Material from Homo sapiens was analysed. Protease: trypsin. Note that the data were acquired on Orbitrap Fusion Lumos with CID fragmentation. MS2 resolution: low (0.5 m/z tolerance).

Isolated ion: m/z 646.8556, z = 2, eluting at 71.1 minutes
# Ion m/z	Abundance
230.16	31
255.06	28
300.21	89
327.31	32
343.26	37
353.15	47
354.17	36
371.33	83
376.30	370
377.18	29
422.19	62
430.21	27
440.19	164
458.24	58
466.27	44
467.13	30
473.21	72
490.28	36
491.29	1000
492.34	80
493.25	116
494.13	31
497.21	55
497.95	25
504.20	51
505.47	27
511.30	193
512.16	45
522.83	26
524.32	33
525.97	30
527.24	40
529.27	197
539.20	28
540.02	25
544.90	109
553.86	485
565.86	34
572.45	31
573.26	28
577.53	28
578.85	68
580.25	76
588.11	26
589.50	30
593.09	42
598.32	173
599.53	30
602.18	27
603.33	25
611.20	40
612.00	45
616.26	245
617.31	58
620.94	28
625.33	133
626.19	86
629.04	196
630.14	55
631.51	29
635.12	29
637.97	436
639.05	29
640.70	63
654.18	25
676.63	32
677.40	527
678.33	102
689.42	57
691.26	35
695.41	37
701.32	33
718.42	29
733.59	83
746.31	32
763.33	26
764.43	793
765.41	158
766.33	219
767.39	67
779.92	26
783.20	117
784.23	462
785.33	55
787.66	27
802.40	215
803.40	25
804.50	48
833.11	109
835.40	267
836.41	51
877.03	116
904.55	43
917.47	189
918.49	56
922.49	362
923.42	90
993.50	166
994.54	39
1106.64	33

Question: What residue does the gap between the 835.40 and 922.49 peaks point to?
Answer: The residue matching the gap of 87.09 is serine (S), residue mass 87.03.

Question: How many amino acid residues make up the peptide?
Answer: Residue count: 10.

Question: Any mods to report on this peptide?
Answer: Yes, the following: a TMT 6/10/11-plex tag on K10.

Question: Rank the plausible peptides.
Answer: SVLASASWDK[TMT6plex]
Match confidence: confident, 99%
Lower-ranked matches: none close

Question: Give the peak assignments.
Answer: 300.21 [b3+] | 343.26 [a4+] | 353.15 [b4-H2O+] | 371.33 [b4+] | 376.30 [y1+] | 377.18 [y1+ isotope] | 440.19 [b5-H2O+] | 458.24 [b5+] | 491.29 [y2+] | 492.34 [y2+ isotope] | 511.30 [b6-H2O+] | 512.16 [b6-H2O+ isotope] | 529.27 [b6+] | 544.90 [y8-H2O++] | 553.86 [y8++] | 598.32 [b7-H2O+] | 616.26 [b7+] | 617.31 [b7+ isotope] | 637.97 [prec-H2O++] | 677.40 [y3+] | 678.33 [y3+ isotope] | 764.43 [y4+] | 765.41 [y4+ isotope] | 802.40 [b8+] | 803.40 [b8+ isotope] | 835.40 [y5+] | 836.41 [y5+ isotope] | 904.55 [y6-H2O+] | 917.47 [b9+] | 918.49 [b9+ isotope] | 922.49 [y6+] | 923.42 [y6+ isotope] | 993.50 [y7+] | 994.54 [y7+ isotope] | 1106.64 [y8+]

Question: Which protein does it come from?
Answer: Periodic tryptophan protein 2 homolog (PWP2, Q15269), residues 514 to 523.